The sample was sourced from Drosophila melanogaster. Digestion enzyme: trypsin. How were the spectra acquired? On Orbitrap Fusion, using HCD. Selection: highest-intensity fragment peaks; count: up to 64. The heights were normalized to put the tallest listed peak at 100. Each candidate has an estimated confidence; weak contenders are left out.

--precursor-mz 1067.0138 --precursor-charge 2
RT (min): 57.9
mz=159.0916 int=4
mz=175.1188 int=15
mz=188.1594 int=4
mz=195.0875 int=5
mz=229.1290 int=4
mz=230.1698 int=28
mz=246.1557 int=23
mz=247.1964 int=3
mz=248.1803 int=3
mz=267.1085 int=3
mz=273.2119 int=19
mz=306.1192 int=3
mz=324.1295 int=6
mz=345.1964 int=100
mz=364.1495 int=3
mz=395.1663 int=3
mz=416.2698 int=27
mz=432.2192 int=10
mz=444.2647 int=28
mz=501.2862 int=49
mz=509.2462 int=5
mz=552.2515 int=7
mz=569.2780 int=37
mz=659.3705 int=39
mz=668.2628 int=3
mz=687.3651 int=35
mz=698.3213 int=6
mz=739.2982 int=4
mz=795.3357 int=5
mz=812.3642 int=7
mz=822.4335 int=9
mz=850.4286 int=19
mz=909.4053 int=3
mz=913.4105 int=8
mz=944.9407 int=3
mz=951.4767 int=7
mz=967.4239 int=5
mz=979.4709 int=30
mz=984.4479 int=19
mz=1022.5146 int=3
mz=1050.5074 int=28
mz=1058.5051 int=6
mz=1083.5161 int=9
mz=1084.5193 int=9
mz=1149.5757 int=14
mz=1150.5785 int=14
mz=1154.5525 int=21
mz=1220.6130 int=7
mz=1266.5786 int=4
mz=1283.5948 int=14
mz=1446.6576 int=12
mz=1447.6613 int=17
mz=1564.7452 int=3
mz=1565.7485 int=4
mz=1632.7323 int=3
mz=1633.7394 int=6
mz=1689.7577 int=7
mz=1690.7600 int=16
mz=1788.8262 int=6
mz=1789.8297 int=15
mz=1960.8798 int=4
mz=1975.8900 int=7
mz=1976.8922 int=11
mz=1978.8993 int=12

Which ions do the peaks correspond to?
| m/z | ion |
|---|---|
| 175.1188 | y1 +R |
| 246.1557 | y2 +A |
| 432.2192 | y4 +GE |
| 569.2780 | y5 +H |
| 698.3213 | y6 +E |
| 812.3642 | y7 +N |
| 913.4105 | y8 +T |
| 984.4479 | y9 +A |
| 1083.5161 | y10 +V |
| 1154.5525 | y11 +A |
| 1283.5948 | y12 +E |
| 1446.6576 | y13 +Y |
| 1632.7323 | y14 +W |
| 1689.7577 | y15 +G |
| 1788.8262 | y16 +V |
| 345.1964 | b1 +[TMT6plex]-D |
| 444.2647 | b2 +V |
| 501.2862 | b3 +G |
| 687.3651 | b4 +W |
| 850.4286 | b5 +Y |
| 979.4709 | b6 +E |
| 1050.5074 | b7 +A |
| 1149.5757 | b8 +V |
| 1220.6130 | b9 +A |
| 1564.7452 | b12 +TNE |
| 229.1290 | y2-NH3 |
| 552.2515 | y5-NH3 |
| 795.3357 | y7-NH3 |
| 967.4239 | y9-NH3 |
| 1266.5786 | y12-NH3 |
| 416.2698 | a2 |
| 659.3705 | a4 |
| 822.4335 | a5 |
| 951.4767 | a6 |
| 1022.5146 | a7 |
| 1058.5051 | precursor-NH3 2+ |
| 195.0875 | int HG |
| 267.1085 | int EH |
| 306.1192 | int EHG-H2O |
| 324.1295 | int EHG |
| 364.1495 | int YEA |
| 395.1663 | int HGEA |
| 159.0916 | immonium W |
| 230.1698 | tag ion |
| 1084.5193 | y10 isotope |
| 1150.5785 | b8 isotope |
| 1447.6613 | y13 isotope |
| 1565.7485 | b12 isotope |
| 1633.7394 | y14 isotope |

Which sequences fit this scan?
[TMT6plex]-DVGWYEAVATNEHGEAR (99%)

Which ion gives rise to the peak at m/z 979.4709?
m/z 979.4709: b6, the first 6 residues (DVGWYE), charge 1+.